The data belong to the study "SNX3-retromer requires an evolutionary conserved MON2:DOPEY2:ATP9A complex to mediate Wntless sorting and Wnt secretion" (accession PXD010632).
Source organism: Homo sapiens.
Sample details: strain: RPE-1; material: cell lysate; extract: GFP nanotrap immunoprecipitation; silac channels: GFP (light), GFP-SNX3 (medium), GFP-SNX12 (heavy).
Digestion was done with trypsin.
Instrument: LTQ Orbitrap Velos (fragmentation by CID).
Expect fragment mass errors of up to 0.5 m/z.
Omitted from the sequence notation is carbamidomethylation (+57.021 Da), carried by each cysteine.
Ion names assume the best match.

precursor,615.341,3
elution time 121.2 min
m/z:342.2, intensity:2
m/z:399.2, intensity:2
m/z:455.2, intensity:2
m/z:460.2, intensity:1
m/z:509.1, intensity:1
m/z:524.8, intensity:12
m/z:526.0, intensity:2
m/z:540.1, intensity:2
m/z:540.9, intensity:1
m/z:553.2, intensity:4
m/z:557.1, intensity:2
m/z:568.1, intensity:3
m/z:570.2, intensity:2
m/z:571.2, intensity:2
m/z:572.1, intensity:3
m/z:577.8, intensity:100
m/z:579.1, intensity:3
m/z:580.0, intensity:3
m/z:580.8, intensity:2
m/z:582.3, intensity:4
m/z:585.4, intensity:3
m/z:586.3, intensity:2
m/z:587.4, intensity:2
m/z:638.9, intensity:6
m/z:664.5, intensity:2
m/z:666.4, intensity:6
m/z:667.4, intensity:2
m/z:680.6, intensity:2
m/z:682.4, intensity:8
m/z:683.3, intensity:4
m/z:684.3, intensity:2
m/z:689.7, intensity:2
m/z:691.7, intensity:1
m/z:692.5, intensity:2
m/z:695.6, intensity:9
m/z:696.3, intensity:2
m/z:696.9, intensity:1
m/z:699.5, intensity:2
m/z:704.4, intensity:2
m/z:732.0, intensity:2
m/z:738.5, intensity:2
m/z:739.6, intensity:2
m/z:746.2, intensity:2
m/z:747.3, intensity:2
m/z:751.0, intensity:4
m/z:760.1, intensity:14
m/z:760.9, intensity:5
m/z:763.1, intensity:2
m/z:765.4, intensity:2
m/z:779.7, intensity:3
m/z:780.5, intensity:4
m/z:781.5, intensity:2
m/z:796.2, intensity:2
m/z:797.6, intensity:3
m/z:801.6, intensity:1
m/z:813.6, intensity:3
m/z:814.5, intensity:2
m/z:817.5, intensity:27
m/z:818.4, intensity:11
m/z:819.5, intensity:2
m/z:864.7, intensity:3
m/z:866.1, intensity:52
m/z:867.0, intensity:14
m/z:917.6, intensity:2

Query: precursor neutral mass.
The calculation (m/z − 1.00728) × 3 returns 1843.001 Da.

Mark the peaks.
y9++: 524.8
y5: 553.2
b5: 568.1
y15+++: 577.8
y11++: 638.9
y6: 682.4
y6 M+1: 683.3
y12++: 695.6
y13++: 760.1
y14++: 817.5
y15++: 866.1

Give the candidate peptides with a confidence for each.
#1 IPDEIIDMVK[+8.0142]EEVVAK[+8.0142] - high